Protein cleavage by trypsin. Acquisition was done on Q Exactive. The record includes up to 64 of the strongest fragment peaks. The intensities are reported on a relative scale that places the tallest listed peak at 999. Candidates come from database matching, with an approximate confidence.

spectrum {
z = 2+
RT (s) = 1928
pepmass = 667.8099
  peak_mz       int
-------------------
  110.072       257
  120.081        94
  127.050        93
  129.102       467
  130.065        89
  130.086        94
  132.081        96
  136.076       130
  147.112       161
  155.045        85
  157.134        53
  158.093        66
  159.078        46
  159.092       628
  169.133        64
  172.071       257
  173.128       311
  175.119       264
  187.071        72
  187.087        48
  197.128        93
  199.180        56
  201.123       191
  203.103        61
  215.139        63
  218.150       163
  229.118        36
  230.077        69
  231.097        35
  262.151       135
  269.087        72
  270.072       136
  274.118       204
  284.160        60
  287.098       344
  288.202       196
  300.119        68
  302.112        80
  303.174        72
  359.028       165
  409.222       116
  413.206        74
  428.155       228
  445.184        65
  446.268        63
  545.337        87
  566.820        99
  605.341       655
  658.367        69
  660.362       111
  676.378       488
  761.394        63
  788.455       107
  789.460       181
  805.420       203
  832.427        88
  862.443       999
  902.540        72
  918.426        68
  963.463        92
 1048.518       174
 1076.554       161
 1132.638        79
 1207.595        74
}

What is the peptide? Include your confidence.
GNDWGEAPVFSR
Match confidence: 99%

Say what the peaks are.
120.081 immonium F, 155.045 b2-NH3, 158.093 y1-NH3, 159.078 int. GE-CO, 159.092 immonium W, 169.133 int. PV-CO, 172.071 b2, 175.119 y1, 187.071 int. GE, 197.128 int. PV, 230.077 int. ND, 262.151 y2, 269.087 b3-H2O, 270.072 b3-NH3, 274.118 int. DW-CO, 287.098 b3, 302.112 int. DW, 409.222 y3, 605.341 y5, 658.367 y6-H2O, 676.378 y6, 805.420 y7, 862.443 y8, 1048.518 y9

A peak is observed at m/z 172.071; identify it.
Identity of m/z 172.071: b2 - the first 2 residues (GN), charge 1+.

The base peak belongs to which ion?
m/z 862.443: y8, the last 8 residues (GEAPVFSR), charge 1+.